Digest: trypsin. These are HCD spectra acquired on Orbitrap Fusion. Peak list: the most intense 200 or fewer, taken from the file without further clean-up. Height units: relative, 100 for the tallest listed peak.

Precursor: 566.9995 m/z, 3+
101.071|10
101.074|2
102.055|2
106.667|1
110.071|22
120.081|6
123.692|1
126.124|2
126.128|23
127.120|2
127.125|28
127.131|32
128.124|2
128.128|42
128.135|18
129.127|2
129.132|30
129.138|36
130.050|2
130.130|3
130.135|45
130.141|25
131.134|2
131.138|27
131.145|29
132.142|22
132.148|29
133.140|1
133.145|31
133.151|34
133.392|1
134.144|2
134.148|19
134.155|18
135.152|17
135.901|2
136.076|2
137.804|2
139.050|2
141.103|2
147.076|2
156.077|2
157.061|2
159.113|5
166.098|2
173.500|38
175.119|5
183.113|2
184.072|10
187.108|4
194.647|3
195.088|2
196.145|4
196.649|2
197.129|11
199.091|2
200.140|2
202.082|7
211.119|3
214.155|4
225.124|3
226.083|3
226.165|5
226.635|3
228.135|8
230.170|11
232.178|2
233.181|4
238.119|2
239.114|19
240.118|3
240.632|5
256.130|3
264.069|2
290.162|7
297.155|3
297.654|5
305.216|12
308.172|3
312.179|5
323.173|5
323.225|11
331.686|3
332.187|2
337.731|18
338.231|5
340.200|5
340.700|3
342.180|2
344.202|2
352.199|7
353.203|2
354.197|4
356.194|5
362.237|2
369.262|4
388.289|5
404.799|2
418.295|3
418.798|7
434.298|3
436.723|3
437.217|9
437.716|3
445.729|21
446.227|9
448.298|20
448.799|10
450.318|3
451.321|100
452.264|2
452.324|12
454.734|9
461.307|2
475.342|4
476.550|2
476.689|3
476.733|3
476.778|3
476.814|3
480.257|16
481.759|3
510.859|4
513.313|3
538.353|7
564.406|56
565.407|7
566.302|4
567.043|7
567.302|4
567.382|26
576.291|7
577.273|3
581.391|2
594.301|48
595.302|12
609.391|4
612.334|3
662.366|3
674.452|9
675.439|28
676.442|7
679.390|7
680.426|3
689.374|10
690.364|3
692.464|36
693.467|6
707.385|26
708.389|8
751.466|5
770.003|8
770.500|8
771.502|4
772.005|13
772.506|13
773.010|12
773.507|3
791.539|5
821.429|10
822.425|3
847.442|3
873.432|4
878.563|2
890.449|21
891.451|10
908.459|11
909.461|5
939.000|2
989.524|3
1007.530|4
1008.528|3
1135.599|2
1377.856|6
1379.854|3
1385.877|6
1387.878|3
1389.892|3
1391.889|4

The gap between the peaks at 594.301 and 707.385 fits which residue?
With a residue mass of 113.084, leucine or isoleucine (L/I) matches the gap of 113.084.

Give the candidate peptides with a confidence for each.
HTLQNINSVQLK(tmtpro) (prob. 99%)

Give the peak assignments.
* 101.071 = imm. Q
* 110.071 = imm. H
* 126.124 = reporter ion
* 126.128 = reporter ion
* 127.120 = reporter ion
* 127.125 = reporter ion
* 127.131 = reporter ion
* 128.124 = reporter ion
* 128.128 = reporter ion
* 128.135 = reporter ion
* 129.127 = reporter ion
* 129.132 = reporter ion
* 129.138 = reporter ion
* 130.130 = reporter ion
* 130.135 = reporter ion
* 130.141 = reporter ion
* 131.134 = reporter ion
* 131.138 = reporter ion
* 131.145 = reporter ion
* 132.142 = reporter ion
* 132.148 = reporter ion
* 133.140 = reporter ion
* 133.145 = reporter ion
* 133.151 = reporter ion
* 134.144 = reporter ion
* 134.148 = reporter ion
* 134.155 = reporter ion
* 135.152 = reporter ion
* 159.113 = int. SV-CO
* 184.072 = int. NS-H2O
* 187.108 = int. SV
* 200.140 = int. NI-CO
* 202.082 = int. NS
* 211.119 = a2
* 226.165 = y1++
* 228.135 = int. NI
* 239.114 = b2
* 240.118 = b2 isotope
* 240.632 = b4++
* 297.654 = b5++
* 305.216 = intact tag
* 342.180 = int. NIN
* 352.199 = b3
* 353.203 = b3 isotope
* 354.197 = b6++
* 356.194 = int. LQN
* 434.298 = y1-NH3
* 445.729 = b8-H2O++
* 446.227 = b8-H2O++ isotope
* 451.321 = y1
* 452.264 = a4
* 452.324 = y1 isotope
* 454.734 = b8++
* 480.257 = b4
* 564.406 = y2
* 565.407 = y2 isotope
* 566.302 = a5
* 576.291 = b5-H2O
* 577.273 = b5-NH3
* 594.301 = b5
* 595.302 = b5 isotope
* 674.452 = y3-H2O
* 675.439 = y3-NH3
* 676.442 = y3-NH3 isotope
* 679.390 = a6
* 689.374 = b6-H2O
* 690.364 = b6-NH3
* 692.464 = y3
* 693.467 = y3 isotope
* 707.385 = b6
* 708.389 = b6 isotope
* 791.539 = y4
* 821.429 = b7
* 822.425 = b7 isotope
* 878.563 = y5
* 890.449 = b8-H2O
* 891.451 = b8-H2O isotope
* 908.459 = b8
* 909.461 = b8 isotope
* 989.524 = b9-H2O
* 1007.530 = b9
* 1008.528 = b9 isotope
* 1135.599 = b10

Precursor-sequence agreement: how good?
Referenced to the computed m/z of 566.9989, the error is +1.0 ppm.

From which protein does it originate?
Cytoskeleton-associated protein 5 (Ckap5, A2AGT5), residues 201 to 212.

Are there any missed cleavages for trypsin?
Missed cleavages: none.